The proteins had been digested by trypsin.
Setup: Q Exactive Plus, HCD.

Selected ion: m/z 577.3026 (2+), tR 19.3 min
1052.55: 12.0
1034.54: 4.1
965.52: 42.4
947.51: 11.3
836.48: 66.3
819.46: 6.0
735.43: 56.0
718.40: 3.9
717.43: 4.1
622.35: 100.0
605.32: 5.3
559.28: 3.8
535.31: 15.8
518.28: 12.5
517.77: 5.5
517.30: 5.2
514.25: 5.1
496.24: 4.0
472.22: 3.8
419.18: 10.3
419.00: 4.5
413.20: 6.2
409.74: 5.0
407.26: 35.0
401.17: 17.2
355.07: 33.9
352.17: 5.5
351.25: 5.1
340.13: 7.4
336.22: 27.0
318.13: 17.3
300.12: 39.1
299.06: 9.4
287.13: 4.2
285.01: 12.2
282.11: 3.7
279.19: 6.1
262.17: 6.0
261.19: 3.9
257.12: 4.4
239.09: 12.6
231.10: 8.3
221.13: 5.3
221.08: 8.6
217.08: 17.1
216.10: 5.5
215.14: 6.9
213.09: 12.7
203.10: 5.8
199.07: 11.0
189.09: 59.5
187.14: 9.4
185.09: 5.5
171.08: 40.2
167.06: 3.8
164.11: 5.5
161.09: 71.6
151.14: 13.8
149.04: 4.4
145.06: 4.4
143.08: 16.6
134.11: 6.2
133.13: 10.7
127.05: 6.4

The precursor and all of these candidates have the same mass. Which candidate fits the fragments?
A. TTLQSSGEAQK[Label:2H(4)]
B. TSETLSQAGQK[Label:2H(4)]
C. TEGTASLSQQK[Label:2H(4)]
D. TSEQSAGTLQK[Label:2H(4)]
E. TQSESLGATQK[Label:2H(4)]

B fits best. Tally of matched b and y ions: 4 for A, 13 for B, 5 for C, 7 for D and 3 for E.

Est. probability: 99%
Peak annotations: y1-H2O 133.13 | y1-NH3 134.11 | y1 151.14 | a2 161.09 | b2-H2O 171.08 | int. TL-CO 187.14 | b2 189.09 | int. SE-H2O 199.07 | int. ET-CO 203.10 | int. ET-H2O 213.09 | int. TL 215.14 | int. SQ 216.10 | int. SE 217.08 | int. ET 231.10 | int. QAG 257.12 | y2-H2O 261.19 | y2-NH3 262.17 | y2 279.19 | int. SQA 287.13 | b3-H2O 300.12 | b3 318.13 | y3 336.22 | b4-H2O 401.17 | y4 407.26 | y8-H2O++ 409.74 | b4 419.18 | b5-H2O 514.25 | y10-H2O++ 517.77 | y5 535.31 | y6-NH3 605.32 | y6 622.35 | y7-NH3 718.40 | y7 735.43 | y8 836.48 | y9-H2O 947.51 | y9 965.52 | y10-H2O 1034.54 | y10 1052.55